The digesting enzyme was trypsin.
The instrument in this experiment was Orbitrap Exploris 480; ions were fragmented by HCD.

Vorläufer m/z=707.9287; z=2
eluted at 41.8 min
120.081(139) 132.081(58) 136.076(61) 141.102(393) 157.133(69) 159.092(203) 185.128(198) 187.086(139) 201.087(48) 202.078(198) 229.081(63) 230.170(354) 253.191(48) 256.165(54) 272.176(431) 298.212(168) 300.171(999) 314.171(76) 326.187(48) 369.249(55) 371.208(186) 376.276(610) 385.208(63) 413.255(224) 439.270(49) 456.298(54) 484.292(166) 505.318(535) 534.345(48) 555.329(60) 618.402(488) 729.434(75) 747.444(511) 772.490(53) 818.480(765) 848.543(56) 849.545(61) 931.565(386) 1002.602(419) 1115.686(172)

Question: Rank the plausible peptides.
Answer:
* LWIALAEIEK(tmt): almost certain, 99%

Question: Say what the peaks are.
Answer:
300.171,b2
818.480,y5
376.276,y1
505.318,y2
747.444,y4
618.402,y3
272.176,a2
1002.602,y7
931.565,y6
230.170,tag ion
413.255,b3
159.092,immonium W
185.128,internal-IA
371.208,internal-WIA
1115.686,y8
298.212,internal-IAL
484.292,b4
314.171,internal-LAE
729.434,y4-H2O
157.133,internal-IA-CO
385.208,internal-ALAE
369.249,internal-IALA
456.298,a4
256.165,internal-ALA
201.087,internal-AE

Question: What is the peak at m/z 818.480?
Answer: The signal at m/z 818.480 is annotated y5: the last 5 residues (AEIEK), charge 1+.